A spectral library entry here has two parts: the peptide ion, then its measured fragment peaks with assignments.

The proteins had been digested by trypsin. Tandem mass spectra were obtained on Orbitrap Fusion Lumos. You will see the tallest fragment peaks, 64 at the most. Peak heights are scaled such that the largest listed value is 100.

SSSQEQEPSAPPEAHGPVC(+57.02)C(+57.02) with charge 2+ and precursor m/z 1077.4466
1123.464 / 100 y10+
1378.585 / 47 y13+
729.275 / 16 y6+
532.249 / 13 int(PPEAH)
339.079 / 12 y2+
592.221 / 12 y5+
216.097 / 12 int(SQ)
258.108 / 12 int(QE)
800.320 / 11 y7+
787.378 / 10
1026.411 / 9 y9+
240.098 / 9 int(QE-H2O)
519.206 / 8 b5+
589.274 / 8 int(PPEAHG)
844.390 / 7
345.142 / 7 int(SQE)
369.139 / 6 int(EQE-H2O)
1013.585 / 6
175.071 / 6 b2+
1011.566 / 6
372.153 / 6 b4-H2O+
387.151 / 5 int(EQE)
328.114 / 5
483.186 / 5
1194.501 / 5 y11+
535.201 / 5 y4+
241.082 / 5
504.256 / 4
327.129 / 4 int(SQE-H2O)
501.193 / 4 b5-H2O+
612.231 / 4
785.399 / 4
730.290 / 4
776.315 / 4
390.162 / 4 b4+
536.230 / 4
473.196 / 4 int(SQEQ)
1109.526 / 4
1218.570 / 4
1281.549 / 3
129.065 / 3
1507.604 / 3
1195.475 / 3
759.267 / 3
484.165 / 3
395.196 / 3
354.138 / 3
757.396 / 3
1188.481 / 3
368.153 / 3
728.341 / 3
438.163 / 3
415.146 / 3
414.176 / 3
238.118 / 3
101.071 / 3 imm Q
205.218 / 3
198.086 / 3 int(SQ-H2O)
140.039 / 2
173.811 / 2
204.614 / 2
171.832 / 2
Confidence in the match: 0.99

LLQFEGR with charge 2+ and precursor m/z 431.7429
636.308 / 100 y5+
199.180 / 68 a2+
508.250 / 63 y4+
618.298 / 57 y5-H2O+
619.284 / 42 y5-NH3+
232.140 / 39 y2+
749.392 / 34 y6+
361.183 / 15 y3+
231.112 / 14
101.071 / 14 imm Q
175.119 / 12 y1+
227.175 / 11 b2+
215.114 / 7 y2-NH3+
242.151 / 7 int(LQ)
158.092 / 7 y1-NH3+
343.171 / 6 y3-H2O+
236.066 / 6
120.081 / 5 imm F
132.077 / 5
102.055 / 4 imm E
131.118 / 4
558.268 / 4
259.107 / 4 int(FE-H2O)
230.128 / 4
248.139 / 4 int(QF-CO)
136.075 / 3
326.146 / 3
110.071 / 3
258.123 / 3
225.123 / 3
172.108 / 3
438.245 / 3
276.133 / 3 int(QF)
277.117 / 3 int(FE)
714.349 / 3
491.221 / 2 y4-NH3+
388.151 / 2
601.272 / 2
129.102 / 2
147.113 / 2
355.235 / 2 b3+
405.181 / 2
344.155 / 2 y3-NH3+
232.166 / 2
133.043 / 2
247.146 / 2
342.155 / 2
461.214 / 2
112.087 / 2 imm R-NH3
249.123 / 2 int(FE-CO)
473.212 / 2
130.086 / 1
689.890 / 1
115.087 / 1
116.070 / 1
173.092 / 1
187.071 / 1 int(EG)
157.109 / 1 y1-H2O+
318.660 / 1 y5++
156.076 / 1
219.149 / 1
115.050 / 1
127.466 / 1
147.688 / 1
Confidence in the match: 0.99

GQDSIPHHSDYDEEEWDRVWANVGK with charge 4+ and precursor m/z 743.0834
2234.968 / 100 y18+
2469.079 / 92 y20+
2372.032 / 44 y19+
2097.911 / 43 y17+
2382.013 / 34
235.119 / 34 int(PH)
204.134 / 31 y2+
2166.884 / 30
186.087 / 27 b2+
169.060 / 27 b2-NH3+
2216.959 / 24 y18-H2O+
2785.175 / 18
2783.223 / 18
2482.031 / 17 b20+
1895.848 / 16 y15+
2452.064 / 15 y20-NH3+
110.071 / 13 imm H
129.066 / 12
2052.840 / 12
1617.762 / 12 y13+
129.102 / 12 y1-H2O+
674.356 / 11 y6+
147.113 / 11 y1+
372.176 / 10 int(PHH)
303.202 / 10 y3+
284.087 / 10 b3-NH3+
1030.517 / 10
2469.102 / 9
152.034 / 9
2069.845 / 9
207.124 / 9 int(PH-CO)
186.124 / 9 y2-H2O+
166.061 / 9
2265.945 / 9
488.283 / 8 y5+
1933.771 / 8
2080.869 / 8 y17-NH3+
228.134 / 7
673.350 / 7
417.246 / 7 y4+
141.066 / 7
2354.022 / 7 y19-H2O+
2766.211 / 7
159.091 / 7 imm W
353.108 / 7
852.327 / 7
2010.880 / 7 y16+
2322.982 / 7
1732.789 / 7 y14+
130.086 / 6 y1-NH3+
1795.723 / 6
2088.875 / 6
929.529 / 6 y8+
574.234 / 6 int(PHHSD)
966.899 / 6
456.207 / 6
1360.690 / 6
200.139 / 6
2368.986 / 6
301.113 / 5 b3+
991.402 / 5
2031.846 / 5
342.178 / 5 int(ANVG)
298.140 / 5
Confidence in the match: 0.99

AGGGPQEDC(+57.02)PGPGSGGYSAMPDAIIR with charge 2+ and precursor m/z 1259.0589
1645.797 / 100 y17+
684.402 / 83 y6+
472.323 / 68 y4+
1491.726 / 37 y15+
1250.613 / 30 y12+
973.513 / 28 y9+
815.443 / 24 y7+
226.118 / 24 int(PQ)
1548.751 / 19 y16+
175.119 / 17 y1+
470.187 / 16 int(PQED)
1193.599 / 14 y11+
1647.786 / 13
1337.639 / 13 y13+
355.161 / 11 int(PQE)
712.287 / 11 b8+
1394.673 / 11 y14+
962.403 / 10
288.202 / 10 y2+
115.087 / 8
597.258 / 8 b7+
854.308 / 8 b9-H2O+
886.493 / 7
1806.847 / 7
1921.841 / 7
283.140 / 7 int(GPQ)
1627.801 / 7 y17-H2O+
401.284 / 6 y3+
1493.710 / 6
872.321 / 6 b9+
468.219 / 6 b6+
340.160 / 6 b5+
630.221 / 6 int(PQEDC(+57.02))
1136.573 / 6 y10+
887.477 / 6
694.283 / 5 b8-H2O+
579.248 / 5 b7-H2O+
451.195 / 5 b6-NH3+
1805.817 / 5 y18+
453.162 / 5
357.185 / 5
584.234 / 5
338.135 / 5
580.239 / 5 b7-NH3+
695.264 / 4 b8-NH3+
452.178 / 4
284.123 / 4 int(PDA)
243.107 / 4 b4+
562.227 / 4
831.361 / 4
1161.629 / 4
527.213 / 4
469.207 / 4
587.350 / 4 y5+
155.080 / 4 int(GP)
645.296 / 4
423.197 / 3
746.864 / 3
526.228 / 3
1807.827 / 3
1026.392 / 3 b11+
472.398 / 3
813.341 / 3
729.308 / 3
Confidence in the match: 0.99